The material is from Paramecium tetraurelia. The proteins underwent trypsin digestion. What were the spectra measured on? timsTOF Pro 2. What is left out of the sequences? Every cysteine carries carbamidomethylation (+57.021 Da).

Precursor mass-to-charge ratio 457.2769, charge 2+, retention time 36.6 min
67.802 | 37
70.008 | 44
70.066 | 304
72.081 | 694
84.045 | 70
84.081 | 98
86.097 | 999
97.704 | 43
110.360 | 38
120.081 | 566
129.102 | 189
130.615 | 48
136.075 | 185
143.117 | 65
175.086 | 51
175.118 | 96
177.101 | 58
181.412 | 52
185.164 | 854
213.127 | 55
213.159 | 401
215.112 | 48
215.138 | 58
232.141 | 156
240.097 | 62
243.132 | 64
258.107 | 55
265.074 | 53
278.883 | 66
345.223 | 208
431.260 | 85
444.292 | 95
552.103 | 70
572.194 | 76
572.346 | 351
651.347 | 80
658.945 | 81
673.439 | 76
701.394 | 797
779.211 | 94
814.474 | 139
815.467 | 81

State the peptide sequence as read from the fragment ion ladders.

The precursor, m/z 457.2769 with charge state 2+, has neutral mass 912.539 Da.

y ions, from the C-terminus, starting at water plus a proton (19.018):
y1 175.118: +156.100 = R
y2 232.141: +57.023 = G
y3 345.223: +113.082 = L/I
y4 444.292: +99.069 = V
y5 572.346: +128.054 = Q
y6 701.394: +129.048 = E
y7 814.474: +113.080 = L/I
Gap between the last y ion and the whole peptide (MH+): 99.07 = V

The matched sequence, VLEQVIGR, has a theoretical mass of 912.539 Da. The steps do not tell L from I, so the letters chosen there are not shown by the ladders.

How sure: 99%
Annotation: {"imm V": 72.081, "imm E-H2O": 84.045, "imm L/I": 86.097, "y1": 175.118, "a2": 185.164, "b2": 213.159, "y2-NH3": 215.112, "LE-CO internal": 215.138, "y2": 232.141, "EQ-H2O internal": 240.097, "LE internal": 243.132, "EQ internal": 258.107, "y3": 345.223, "y4": 444.292, "y5": 572.346, "y6": 701.394, "y7": 814.474}